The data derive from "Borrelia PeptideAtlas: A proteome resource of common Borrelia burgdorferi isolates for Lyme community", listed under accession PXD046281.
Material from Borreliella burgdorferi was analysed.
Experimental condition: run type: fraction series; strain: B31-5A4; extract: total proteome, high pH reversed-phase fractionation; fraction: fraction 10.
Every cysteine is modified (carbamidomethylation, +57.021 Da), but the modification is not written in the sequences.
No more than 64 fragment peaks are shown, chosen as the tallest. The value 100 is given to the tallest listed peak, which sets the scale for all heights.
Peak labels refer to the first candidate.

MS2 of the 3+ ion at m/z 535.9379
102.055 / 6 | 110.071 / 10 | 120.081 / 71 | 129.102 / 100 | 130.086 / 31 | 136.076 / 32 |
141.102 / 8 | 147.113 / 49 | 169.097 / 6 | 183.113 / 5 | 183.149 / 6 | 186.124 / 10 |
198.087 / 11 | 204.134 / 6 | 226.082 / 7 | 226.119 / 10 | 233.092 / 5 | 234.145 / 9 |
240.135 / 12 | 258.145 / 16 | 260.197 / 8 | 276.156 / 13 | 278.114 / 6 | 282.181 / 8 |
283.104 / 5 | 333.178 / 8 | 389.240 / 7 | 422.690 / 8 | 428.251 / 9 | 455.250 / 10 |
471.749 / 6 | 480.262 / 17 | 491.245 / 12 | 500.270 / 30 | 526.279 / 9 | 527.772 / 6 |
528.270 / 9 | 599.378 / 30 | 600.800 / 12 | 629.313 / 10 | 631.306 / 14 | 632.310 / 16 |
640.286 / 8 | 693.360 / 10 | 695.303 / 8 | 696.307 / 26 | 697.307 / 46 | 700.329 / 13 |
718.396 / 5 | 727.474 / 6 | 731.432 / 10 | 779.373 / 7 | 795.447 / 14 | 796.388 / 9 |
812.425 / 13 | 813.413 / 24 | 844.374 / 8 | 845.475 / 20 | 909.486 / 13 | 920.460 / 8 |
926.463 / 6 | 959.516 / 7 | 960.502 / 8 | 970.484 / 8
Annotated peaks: -
Putative IDs: unassigned